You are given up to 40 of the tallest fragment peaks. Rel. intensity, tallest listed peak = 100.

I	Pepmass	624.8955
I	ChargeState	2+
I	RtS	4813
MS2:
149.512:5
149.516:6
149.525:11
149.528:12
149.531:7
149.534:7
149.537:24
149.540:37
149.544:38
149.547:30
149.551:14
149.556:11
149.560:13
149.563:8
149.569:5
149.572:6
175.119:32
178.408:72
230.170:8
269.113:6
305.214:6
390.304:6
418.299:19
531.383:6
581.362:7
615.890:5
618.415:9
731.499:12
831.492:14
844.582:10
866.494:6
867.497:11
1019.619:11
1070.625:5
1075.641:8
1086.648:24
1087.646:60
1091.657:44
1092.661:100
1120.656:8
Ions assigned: 175.119 (y1 +R), 831.492 (y7), 418.299 (b1 +[+304.2071]-L), 531.383 (b2 +I), 618.415 (b3 +S), 731.499 (b4 +I), 844.582 (b5 +L), 390.304 (a1), 615.890 (parent-H2O++), 305.214 (whole tag)
Putative IDs:
1. [+304.2071]-LISILTER (0.99)
Modified residues: a TMTpro tag on the N-terminus | Explained intensity: 16% | Bonds covered: 6 of 7 | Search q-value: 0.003 | From protein: Annexin A3 (ANXA3, P12429) | Organism: Homo sapiens | Peptide ends: one end was not made by the enzyme | Order not shown by the fragments: T6-E7

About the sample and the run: The sample was taken from Homo sapiens. Sample conditions: strain: HCT116; material: cell lysate; extract: soluble fraction after 48-58 °C heat gradient; multiplexed treatments: water control, O-acetyl-ADP-ribose, ADP-ribose, nicotinamide, NAD, AMP (1 mM each). Enzyme: trypsin. Instrument used: Orbitrap Fusion Lumos. Fragmentation used: HCD.